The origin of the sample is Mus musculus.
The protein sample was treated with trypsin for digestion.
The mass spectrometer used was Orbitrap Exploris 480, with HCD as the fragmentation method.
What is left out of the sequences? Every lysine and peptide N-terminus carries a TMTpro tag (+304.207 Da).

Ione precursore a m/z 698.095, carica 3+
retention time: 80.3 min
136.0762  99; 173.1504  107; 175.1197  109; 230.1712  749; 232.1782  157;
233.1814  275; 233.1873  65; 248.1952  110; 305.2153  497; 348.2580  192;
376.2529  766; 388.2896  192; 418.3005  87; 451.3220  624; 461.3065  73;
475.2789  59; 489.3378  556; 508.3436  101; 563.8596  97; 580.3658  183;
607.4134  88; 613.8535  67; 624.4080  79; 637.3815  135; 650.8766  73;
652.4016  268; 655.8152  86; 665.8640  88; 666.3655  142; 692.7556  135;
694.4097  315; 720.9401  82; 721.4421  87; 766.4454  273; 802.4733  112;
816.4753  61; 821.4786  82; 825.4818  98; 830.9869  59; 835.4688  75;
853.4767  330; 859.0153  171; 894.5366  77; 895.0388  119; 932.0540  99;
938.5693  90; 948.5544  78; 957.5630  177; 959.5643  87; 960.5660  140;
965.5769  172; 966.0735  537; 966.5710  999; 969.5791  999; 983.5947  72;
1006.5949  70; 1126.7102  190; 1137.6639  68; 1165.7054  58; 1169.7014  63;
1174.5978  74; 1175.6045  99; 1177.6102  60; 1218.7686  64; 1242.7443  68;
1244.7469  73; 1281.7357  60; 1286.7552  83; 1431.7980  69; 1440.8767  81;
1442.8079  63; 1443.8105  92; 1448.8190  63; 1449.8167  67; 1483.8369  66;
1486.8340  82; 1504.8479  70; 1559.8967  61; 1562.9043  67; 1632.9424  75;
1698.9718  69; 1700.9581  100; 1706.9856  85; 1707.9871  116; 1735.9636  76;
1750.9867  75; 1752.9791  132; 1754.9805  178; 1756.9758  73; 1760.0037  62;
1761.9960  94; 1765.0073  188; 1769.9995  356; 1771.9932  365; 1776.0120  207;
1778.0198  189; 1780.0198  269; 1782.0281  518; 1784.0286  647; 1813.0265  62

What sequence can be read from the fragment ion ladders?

Taking the precursor at m/z 698.095 with its charge of 3+, we get a neutral mass of 2091.263 Da.

y ladder, read from the C-terminal end, beginning with water plus a proton (19.018):
y1 451.3220: +432.3042 = K(+304.21)
y2 580.3658: +129.0438 = E
y3 694.4097: +114.0439 = N
y4 1126.7102: +432.3005 = K(+304.21)
y? 1440.8767: +314.1665 = an unassigned stretch
Difference between MH+ and the last y ion: 651.39 = an unassigned stretch

Start at 1.007 (a proton) and follow the b series from the N-terminus:
b1 376.2529: +375.2456 = A with the terminal +304.21
b2 489.3378: +113.0849 = L/I
b3 652.4016: +163.0638 = Y
b4 766.4454: +114.0438 = N
b5 853.4767: +87.0313 = S
b6 966.5710: +113.0943 = L/I

ALYNSIKNEK, calculated mass 2091.251 Da, is the peptide that was matched. The steps do not tell L from I, so the letters chosen there are not shown by the ladders.

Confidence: 99%
Assigned peaks:
136.0762	immonium Y
305.2153	cleaved tag
348.2580	a1
376.2529	b1
451.3220	y1
489.3378	b2
563.8596	y4++
580.3658	y2
624.4080	a3
652.4016	b3
694.4097	y3
720.9401	y7++
721.4421	y7++ isotope
766.4454	b4
802.4733	y8++
821.4786	b9++
825.4818	a5
835.4688	b5-H2O
853.4767	b5
859.0153	y9++
938.5693	a6
948.5544	b6-H2O
966.5710	b6
1126.7102	y4
1440.8767	y7